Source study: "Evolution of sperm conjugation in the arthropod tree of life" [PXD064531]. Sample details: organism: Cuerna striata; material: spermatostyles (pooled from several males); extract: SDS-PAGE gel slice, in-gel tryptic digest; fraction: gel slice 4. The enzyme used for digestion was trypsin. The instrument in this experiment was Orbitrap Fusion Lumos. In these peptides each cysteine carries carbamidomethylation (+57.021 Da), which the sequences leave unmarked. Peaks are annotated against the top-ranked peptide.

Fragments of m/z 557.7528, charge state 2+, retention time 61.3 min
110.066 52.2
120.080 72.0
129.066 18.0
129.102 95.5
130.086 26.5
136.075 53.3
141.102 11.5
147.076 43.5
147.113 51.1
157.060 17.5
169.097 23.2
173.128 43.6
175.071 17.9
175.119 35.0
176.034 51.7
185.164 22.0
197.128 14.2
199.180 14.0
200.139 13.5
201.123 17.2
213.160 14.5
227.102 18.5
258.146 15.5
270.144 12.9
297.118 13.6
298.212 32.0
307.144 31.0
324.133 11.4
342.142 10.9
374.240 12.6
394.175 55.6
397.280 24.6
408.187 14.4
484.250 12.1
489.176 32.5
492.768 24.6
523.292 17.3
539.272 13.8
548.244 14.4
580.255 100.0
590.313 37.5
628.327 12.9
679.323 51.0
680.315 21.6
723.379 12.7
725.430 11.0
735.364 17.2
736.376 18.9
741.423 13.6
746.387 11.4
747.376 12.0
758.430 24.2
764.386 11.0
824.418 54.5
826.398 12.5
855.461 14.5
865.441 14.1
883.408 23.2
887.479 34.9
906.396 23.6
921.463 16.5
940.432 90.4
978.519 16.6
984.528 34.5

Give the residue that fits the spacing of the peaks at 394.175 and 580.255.
The interval measures 186.080 and matches tryptophan (W), residue mass 186.079.

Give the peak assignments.
imm. F: 120.080
y1-H2O: 129.102
y1-NH3: 130.086
a2: 147.076
y1: 147.113
b2-H2O: 157.060
b2: 175.071
y2: 307.144
y3: 394.175
y4: 580.255
y5: 679.323
y6: 826.398
y7: 883.408
y8: 940.432

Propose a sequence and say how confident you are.
SSGGFVWSCK [0.99]

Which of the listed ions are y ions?
y1, y2, y3, y4, y5, y6, y7 and y8.

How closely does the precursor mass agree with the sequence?
The computed m/z is 557.7529; the error is therefore -0.3 ppm.